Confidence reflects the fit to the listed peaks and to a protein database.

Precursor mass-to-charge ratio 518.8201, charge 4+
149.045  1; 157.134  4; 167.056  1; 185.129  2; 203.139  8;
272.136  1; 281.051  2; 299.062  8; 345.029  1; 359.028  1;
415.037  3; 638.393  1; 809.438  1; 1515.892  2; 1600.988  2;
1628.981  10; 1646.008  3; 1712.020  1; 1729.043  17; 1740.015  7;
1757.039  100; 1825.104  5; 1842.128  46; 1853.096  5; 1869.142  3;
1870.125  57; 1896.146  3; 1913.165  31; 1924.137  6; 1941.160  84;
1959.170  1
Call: RDNKKTRIIPRHLQLAI
Confidence: very likely
Runners-up: none
PTMs: none
Error: +1.1 ppm
Share of listed intensity explained: 90%
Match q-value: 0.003
Measured neutral mass: 2071.251 Da
Stretches of unproven order: R1-D2, N3-H12
Peak identities:
149.045  1 ?; 157.134  4 ?; 167.056  1 ?; 185.129  2 y2-H2O; 203.139  8 y2;
272.136  1 b2; 281.051  2 ?; 299.062  8 ?; 345.029  1 ?; 359.028  1 ?;
415.037  3 ?; 638.393  1 ?; 809.438  1 ?; 1515.892  2 b12; 1600.988  2 a13;
1628.981  10 b13; 1646.008  3 ?; 1712.020  1 ?; 1729.043  17 a14; 1740.015  7 b14-NH3;
1757.039  100 b14; 1825.104  5 ?; 1842.128  46 a15; 1853.096  5 b15-NH3; 1869.142  3 ?;
1870.125  57 b15; 1896.146  3 ?; 1913.165  31 a16; 1924.137  6 b16-NH3; 1941.160  84 b16;
1959.170  1 ?

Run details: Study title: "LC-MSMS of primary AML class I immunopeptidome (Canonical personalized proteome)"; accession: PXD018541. The sample analysed here came from Homo sapiens. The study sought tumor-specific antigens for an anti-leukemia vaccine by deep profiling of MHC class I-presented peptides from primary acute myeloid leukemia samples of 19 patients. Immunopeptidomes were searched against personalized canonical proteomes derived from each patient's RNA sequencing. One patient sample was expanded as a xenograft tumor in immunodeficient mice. Recorded for this sample: material: leukemic blasts; clinical group: acute myeloid leukemia; extract: MHC class I peptides. The peptides under study were measured in the absence of a protease digestion step. The mass spectrometer used for acquisition was Q Exactive HF.